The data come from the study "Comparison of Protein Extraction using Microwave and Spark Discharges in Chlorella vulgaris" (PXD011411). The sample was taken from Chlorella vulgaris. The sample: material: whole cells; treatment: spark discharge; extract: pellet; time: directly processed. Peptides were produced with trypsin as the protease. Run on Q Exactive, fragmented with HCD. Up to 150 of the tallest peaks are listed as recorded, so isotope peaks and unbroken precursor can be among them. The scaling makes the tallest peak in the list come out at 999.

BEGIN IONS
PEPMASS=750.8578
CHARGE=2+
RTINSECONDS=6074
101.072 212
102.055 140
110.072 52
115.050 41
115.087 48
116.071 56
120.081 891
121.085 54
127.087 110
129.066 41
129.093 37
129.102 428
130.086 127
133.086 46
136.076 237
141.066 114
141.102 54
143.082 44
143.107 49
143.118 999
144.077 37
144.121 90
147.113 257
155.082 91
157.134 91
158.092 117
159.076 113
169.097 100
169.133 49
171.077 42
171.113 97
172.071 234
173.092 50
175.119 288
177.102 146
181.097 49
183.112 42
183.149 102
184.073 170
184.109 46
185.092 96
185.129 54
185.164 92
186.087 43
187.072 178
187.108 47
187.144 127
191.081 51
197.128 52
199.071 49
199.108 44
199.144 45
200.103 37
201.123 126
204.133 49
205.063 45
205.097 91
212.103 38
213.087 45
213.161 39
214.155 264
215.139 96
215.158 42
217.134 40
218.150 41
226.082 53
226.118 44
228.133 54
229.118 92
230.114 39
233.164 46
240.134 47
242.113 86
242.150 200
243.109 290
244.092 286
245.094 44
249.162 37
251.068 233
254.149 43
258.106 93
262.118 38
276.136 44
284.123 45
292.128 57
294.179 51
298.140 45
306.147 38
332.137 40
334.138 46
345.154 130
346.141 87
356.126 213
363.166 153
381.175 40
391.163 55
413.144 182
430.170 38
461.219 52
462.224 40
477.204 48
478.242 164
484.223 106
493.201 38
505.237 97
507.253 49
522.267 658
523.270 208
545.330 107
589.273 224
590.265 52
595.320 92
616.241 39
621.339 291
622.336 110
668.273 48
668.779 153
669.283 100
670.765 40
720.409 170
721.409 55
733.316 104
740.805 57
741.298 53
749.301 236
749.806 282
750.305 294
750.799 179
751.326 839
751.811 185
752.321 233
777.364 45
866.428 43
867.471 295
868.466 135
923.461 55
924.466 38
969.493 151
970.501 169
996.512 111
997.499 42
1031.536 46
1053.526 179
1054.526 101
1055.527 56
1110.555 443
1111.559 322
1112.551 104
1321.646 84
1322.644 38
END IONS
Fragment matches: [(120.081, "immonium F"), (522.267, "y4+"), (1110.555, "y10+"), (1111.559, "y10+ isotope"), (867.471, "y7+"), (621.339, "y5+"), (175.119, "y1+"), (244.092, "b3+"), (136.076, "immonium Y"), (523.270, "y4+ isotope"), (1053.526, "y9+"), (187.072, "b2+"), (720.409, "y6+"), (363.166, "a4+"), (102.055, "immonium E"), (158.092, "y1-NH3+"), (159.076, "a2+"), (996.512, "y8+"), (1054.526, "y9+ isotope"), (505.237, "y4-NH3+"), (1055.527, "y9+ 2nd isotope"), (391.163, "b4+"), (721.409, "y6+ isotope"), (121.085, "immonium F isotope"), (226.082, "b3-H2O+"), (334.138, "internal GEF"), (245.094, "b3+ isotope"), (616.241, "b7-H2O+"), (262.118, "internal GFG"), (430.170, "b5-H2O+")]
Ranked matches:
1. ADGFGGEFVVPSYR	very strong, 99%
Molecular formula: C69H97N17O21; Monoisotopic mass: 1499.7045 Da; Mass error: -2.3 ppm; Intensity explained: 31%; Bond coverage: 10 of 13; Observed mass: 1499.701 Da; Termini: one end was not made by the enzyme; Residues whose order the peaks leave open: A1-D2, P11-Y13